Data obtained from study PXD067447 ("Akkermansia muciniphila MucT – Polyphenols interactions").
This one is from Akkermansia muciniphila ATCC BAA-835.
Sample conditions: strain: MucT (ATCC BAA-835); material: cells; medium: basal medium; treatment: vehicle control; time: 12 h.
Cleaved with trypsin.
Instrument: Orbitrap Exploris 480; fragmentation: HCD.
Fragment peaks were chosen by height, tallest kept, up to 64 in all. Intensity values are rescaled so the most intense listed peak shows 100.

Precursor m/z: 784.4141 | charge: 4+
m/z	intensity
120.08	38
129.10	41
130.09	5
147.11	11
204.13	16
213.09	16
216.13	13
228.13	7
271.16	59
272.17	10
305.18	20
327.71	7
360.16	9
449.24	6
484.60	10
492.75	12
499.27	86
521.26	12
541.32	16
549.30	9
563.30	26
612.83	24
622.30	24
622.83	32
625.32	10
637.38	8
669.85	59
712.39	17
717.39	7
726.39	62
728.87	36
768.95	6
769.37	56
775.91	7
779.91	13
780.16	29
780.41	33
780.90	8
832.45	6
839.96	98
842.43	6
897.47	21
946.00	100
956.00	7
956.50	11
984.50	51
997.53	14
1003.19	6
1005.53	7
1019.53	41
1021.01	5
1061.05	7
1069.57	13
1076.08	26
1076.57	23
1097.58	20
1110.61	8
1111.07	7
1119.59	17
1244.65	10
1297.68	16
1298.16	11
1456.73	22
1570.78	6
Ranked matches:
1) RRLDIPMDQVNLLNPDFLSKFTSETGK (0.99)
Modifications: none; Molecular formula: C138H224N38O43S; Precursor error: +1.4 ppm; Intensity explained: 91%; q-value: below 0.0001; Source protein: Small ribosomal subunit protein bS18 (Amuc_0094, B2ULP5); Residues: 24-50; Taxon: Akkermansia muciniphila; Residues whose order the peaks leave open: R1-D4, P6-D8, P15-D16, S23-E24
Peak assignments: 147.11 y1 +K, 204.13 y2 +G, 305.18 y3 +T, 521.26 y5 +SE, 622.30 y6 +T, 769.37 y7 +F, 897.47 y8 +K, 449.24 y8 2+, 984.50 y9 +S, 492.75 y9 2+, 1097.58 y10 +L, 549.30 y10 2+, 1244.65 y11 +F, 622.83 y11 2+, 1456.73 y13 +PD, 728.87 y13 2+, 1570.78 y14 +N, 842.43 y15 2+ +L, 956.00 y17 2+ +NL, 1005.53 y18 2+ +V, 1069.57 y19 2+ +Q, 541.32 b4, 271.16 b4 2+, 327.71 b5 2+ +I, 997.53 b8 +PMD, 499.27 b8 2+, 563.30 b9 2+ +Q, 612.83 b10 2+ +V, 669.85 b11 2+ +N, 726.39 b12 2+ +L, 484.60 b12 3+, 839.96 b14 2+ +LN, 946.00 b16 2+ +PD, 1019.53 b17 2+ +F, 1076.08 b18 2+ +L, 1119.59 b19 2+ +S, 129.10 y1-H2O, 130.09 y1-NH3, 1061.05 y19-NH3 2+, 637.38 b5-NH3, 717.39 b12-H2O 2+, 1111.07 b19-NH3 2+, 779.91 prec-H2O 4+, 780.16 prec-NH3 4+, 213.09 internal-PD, 216.13 internal-SK, 228.13 internal-QV, 360.16 internal-PDF, 120.08 immonium F, 780.41 prec-NH3 4+ M+1, 956.50 y17 2+ M+1